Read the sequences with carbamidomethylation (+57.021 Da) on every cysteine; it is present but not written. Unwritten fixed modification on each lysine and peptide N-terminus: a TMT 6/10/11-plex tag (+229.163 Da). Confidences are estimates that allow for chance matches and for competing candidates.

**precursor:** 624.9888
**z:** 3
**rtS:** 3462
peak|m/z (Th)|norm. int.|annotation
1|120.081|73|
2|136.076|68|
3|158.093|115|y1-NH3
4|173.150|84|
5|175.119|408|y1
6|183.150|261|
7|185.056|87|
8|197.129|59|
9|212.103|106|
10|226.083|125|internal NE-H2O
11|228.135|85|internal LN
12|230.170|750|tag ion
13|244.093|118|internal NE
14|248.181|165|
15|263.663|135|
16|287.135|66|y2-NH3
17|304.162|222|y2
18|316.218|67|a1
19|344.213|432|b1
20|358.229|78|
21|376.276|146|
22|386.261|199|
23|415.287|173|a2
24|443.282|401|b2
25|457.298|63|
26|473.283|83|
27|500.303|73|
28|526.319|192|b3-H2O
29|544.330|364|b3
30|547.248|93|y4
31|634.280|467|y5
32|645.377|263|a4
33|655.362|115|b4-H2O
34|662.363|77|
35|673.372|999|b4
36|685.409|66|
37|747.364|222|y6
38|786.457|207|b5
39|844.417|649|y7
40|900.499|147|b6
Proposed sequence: NVTELNEPLSNEER
Confidence: firm
Alternative assignments: none
Calculated monoisotopic mass: 1871.9428 Da | Precursor mass error: +1.0 ppm | Share of listed intensity explained: 79% | Backbone bonds with an ion: 12 of 13 | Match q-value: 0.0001 | Source protein: 14-3-3 protein gamma (Ywhag, P61982) | Neutral mass: 1871.945 Da

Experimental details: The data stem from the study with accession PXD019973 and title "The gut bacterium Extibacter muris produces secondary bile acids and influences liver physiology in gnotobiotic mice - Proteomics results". The sample is from Mus musculus. enzyme=trypsin. Mass spectrometer used: Q Exactive HF.